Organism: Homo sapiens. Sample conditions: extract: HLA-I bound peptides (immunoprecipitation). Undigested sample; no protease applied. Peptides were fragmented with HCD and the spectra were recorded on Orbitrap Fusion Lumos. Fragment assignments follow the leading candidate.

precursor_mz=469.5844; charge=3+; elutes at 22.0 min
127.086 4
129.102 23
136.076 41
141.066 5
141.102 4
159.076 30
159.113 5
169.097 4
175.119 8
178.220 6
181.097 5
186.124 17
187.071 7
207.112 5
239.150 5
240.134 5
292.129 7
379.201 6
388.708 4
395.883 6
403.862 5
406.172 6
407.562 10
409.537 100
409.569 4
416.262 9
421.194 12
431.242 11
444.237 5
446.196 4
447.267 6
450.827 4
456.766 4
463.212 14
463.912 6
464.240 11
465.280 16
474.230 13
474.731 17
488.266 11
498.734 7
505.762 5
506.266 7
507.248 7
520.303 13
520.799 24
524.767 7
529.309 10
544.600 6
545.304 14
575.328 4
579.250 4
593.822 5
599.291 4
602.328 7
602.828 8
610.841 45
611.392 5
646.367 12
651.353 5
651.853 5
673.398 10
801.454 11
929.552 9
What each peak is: y1 +R 175.119; y3 +QL 416.262; y4 +E 545.304; y5 +K 673.398; y6 +Q 801.454; y7 +K 929.552; y7++ 465.280; y8++ +Q 529.309; y9++ +Y 610.841; y9+++ 407.562; y10+++ +A 431.242; b2 +DA 187.071; y7-NH3++ 456.766; y8-H2O++ 520.303; y8-NH3++ 520.799; y9-NH3++ 602.328; a2 159.076; p-NH3+++ 463.912; Y immonium 136.076; y9-NH3++ isotope 602.828
Proposed sequence: DAYQKQKEQLR
Conf.: 99%
Chemical formula: C60H99N19O20 | Precursor mass error: -0.0 ppm | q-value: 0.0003 | Species: Homo sapiens | Residues whose order the peaks leave open: Q9-L10